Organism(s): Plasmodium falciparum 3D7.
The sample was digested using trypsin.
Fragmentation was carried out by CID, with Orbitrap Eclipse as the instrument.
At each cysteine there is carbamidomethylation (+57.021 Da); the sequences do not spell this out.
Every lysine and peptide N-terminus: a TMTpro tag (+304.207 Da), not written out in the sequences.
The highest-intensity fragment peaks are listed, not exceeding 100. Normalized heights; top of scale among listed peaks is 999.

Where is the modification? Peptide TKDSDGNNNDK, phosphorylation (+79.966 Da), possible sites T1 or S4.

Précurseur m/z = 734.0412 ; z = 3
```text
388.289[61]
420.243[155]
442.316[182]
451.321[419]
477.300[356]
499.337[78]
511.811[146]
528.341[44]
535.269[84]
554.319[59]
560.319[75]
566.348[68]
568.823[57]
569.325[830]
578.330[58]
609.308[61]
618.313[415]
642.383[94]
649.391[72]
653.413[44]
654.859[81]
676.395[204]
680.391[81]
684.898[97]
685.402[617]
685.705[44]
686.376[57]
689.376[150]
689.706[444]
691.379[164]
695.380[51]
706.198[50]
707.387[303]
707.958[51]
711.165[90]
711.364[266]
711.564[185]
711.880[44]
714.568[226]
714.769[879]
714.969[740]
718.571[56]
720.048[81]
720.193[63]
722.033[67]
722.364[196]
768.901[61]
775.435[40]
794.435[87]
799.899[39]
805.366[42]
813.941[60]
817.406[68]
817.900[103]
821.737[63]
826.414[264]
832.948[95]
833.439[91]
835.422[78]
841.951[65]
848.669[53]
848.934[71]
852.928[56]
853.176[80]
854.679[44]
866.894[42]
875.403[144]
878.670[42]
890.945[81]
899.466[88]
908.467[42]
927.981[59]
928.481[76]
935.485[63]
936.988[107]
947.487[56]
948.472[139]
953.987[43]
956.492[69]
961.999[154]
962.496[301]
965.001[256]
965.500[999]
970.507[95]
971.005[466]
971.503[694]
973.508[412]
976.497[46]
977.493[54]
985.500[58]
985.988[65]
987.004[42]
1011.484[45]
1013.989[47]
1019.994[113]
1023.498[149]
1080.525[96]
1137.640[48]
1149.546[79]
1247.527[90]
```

The site that agrees with b3 2+ at 477.300 and y8 at 1247.527 is S4 and not T1. S4 bears the modification, and the peptide is TKDS[Phospho]DGNNNDK.

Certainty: confident
Matched peaks: 965.500 is y6, 569.325 is b5-H3PO4 2+, 451.321 is y1, 618.313 is b5 2+, 477.300 is b3 2+, 826.414 is b10-H3PO4 2+, 511.811 is b4-H3PO4 2+, 875.403 is b10 2+, 948.472 is y6-NH3, 1080.525 is y7, 1247.527 is y8, 794.435 is y4, 680.391 is y3, 654.859 is b7-H3PO4 2+, 1149.546 is y8-H3PO4, 566.348 is y2, 768.901 is b9-H3PO4 2+, 609.308 is b5-H2O 2+, 947.487 is y6-H2O, 1137.640 is b5-H3PO4, 711.880 is b8-H3PO4 2+, 866.894 is b10-NH3 2+